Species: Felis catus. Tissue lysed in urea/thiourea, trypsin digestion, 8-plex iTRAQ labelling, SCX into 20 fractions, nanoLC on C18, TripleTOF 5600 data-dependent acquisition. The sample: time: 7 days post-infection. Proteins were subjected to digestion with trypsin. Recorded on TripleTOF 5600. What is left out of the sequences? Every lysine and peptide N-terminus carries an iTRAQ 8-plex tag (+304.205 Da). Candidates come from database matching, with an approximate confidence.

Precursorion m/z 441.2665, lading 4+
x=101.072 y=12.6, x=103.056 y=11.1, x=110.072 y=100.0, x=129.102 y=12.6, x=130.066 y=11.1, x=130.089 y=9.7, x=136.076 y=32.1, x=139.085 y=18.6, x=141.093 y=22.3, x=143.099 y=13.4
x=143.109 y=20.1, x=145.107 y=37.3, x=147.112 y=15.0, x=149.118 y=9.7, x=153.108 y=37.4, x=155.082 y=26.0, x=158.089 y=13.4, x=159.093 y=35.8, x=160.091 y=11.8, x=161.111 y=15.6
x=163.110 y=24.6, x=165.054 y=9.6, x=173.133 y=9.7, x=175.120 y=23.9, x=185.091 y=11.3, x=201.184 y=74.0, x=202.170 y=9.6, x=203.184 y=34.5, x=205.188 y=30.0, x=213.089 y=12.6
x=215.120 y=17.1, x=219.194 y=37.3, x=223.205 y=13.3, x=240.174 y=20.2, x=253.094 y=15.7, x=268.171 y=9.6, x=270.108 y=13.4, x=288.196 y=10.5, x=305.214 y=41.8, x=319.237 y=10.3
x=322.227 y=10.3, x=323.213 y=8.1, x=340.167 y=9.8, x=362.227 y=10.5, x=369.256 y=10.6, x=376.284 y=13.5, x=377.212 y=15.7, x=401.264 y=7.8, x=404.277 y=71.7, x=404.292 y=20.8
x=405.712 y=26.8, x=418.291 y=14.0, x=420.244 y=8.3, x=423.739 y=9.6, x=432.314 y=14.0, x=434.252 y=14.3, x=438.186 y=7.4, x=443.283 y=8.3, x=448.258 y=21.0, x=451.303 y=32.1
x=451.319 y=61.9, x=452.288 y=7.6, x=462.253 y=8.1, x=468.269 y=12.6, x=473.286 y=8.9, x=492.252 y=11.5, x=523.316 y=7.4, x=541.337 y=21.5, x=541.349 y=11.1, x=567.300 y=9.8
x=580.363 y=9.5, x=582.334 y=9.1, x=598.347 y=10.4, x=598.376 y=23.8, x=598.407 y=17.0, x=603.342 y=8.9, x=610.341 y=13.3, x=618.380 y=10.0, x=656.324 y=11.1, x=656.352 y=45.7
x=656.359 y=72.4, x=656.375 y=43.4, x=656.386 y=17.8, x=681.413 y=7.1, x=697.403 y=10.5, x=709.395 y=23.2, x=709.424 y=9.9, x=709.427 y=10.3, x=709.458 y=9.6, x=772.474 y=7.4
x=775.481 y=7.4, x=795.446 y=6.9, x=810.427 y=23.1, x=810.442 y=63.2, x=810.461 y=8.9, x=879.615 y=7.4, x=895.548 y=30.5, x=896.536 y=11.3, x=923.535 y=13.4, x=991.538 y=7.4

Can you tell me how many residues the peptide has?
10 amino acid residues.

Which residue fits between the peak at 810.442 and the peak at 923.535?
A difference of 113.093 is observed; it matches leucine or isoleucine (L/I), residue mass 113.084.

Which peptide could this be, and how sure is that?
VHDPGILQFK (confidence 99%)

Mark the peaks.
y1+ +K (451.319), y2+ +F (598.376), b1+ +V (404.277), b2+ +H (541.337), b3+ +D (656.359), b4++ +P (377.212), b5+ +G (810.442), b6+ +I (923.535), b9++ +LQF (656.375), y3-NH3+ (709.424), a1+ (376.284), DPG internal (270.108), imm(Q) (101.072), imm(H) (110.072), intact tag (305.214)

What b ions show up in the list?
b1, b2, b3, b4, b5, b6 and b9.

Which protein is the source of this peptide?
Cingulin (CGN, A0ABI8AER9), residues 294 to 303.

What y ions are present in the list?
y1 and y2.

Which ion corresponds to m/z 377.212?
The ion b4++ gives the peak at m/z 377.212; it corresponds to the first 4 residues (VHDP), charge 2+.